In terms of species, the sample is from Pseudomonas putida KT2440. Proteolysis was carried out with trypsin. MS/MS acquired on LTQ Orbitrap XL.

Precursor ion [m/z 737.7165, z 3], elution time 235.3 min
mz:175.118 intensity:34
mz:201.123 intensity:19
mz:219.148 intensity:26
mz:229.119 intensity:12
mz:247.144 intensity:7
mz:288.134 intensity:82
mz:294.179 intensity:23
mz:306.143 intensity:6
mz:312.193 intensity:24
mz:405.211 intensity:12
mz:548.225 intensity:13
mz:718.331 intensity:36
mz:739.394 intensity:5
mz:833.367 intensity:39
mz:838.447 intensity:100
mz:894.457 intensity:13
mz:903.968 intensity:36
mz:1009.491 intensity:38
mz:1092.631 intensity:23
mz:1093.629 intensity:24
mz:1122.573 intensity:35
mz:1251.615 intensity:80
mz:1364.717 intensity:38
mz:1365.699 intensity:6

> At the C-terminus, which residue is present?
Arginine, R.

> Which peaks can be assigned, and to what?
y1 = 175.12, y7 = 894.46, y8 = 1009.49, y9 = 1122.57, y10 = 1251.62, y12++ = 739.39, y14++ = 838.45, y15++ = 903.97, b3 = 306.14, b4 = 405.21, b3-H2O = 288.13, internal LD-CO = 201.12, internal FV-CO = 219.15, internal LD = 229.12, internal FV = 247.14, internal PTL-H2O = 294.18, internal PTL = 312.19

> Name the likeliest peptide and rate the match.
GTFVMPTLIELDSFDELKR
Confidence: confident

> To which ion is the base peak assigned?
m/z 838.447 represents y14++, namely the last 14 residues (PTLIELDSFDELKR), charge 2+.

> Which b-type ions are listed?
b3 and b4.

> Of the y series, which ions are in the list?
y1, y7, y8, y9, y10, y12, y14 and y15.

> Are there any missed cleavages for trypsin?
Total missed: 1 (after K18).